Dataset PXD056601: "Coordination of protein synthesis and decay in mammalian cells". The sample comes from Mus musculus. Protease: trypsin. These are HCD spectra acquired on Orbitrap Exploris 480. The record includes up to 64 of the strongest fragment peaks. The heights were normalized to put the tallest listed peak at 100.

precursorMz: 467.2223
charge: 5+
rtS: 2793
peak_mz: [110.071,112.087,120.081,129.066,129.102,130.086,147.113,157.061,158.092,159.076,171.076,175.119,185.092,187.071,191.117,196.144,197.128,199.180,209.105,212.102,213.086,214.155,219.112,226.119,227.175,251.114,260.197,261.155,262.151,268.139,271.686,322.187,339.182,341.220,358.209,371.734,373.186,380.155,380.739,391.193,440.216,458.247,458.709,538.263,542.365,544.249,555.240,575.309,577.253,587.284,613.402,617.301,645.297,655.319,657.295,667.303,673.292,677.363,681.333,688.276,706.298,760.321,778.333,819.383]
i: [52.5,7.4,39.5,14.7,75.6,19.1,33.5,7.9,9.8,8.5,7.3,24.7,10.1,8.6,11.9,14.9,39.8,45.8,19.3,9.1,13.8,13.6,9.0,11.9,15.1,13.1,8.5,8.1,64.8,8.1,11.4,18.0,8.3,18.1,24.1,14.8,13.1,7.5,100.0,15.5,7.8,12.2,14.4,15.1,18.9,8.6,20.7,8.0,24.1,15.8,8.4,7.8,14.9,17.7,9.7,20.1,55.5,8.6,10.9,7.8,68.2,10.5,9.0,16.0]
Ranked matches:
1) QIESDPDADKSTLNHADHPNK, probability 0.90
Mods: none
Precursor mass error: +1.0 ppm
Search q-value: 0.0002
From protein: EH domain-binding protein 1 (Ehbp1, Q69ZW3)
Position in protein: 787-807
Neutral mass: 2331.075 Da
Annotated peaks:
ion	m/z
Imm-H	110.07
y1-H2O+	129.10
y1-NH3+	130.09
y1+	147.11
a2+	214.16
y2+	261.16
y3+	358.21
b4-H2O+	440.22
b5-H2O+	555.24
y16+++	587.28
y11++	617.30
y6+	681.33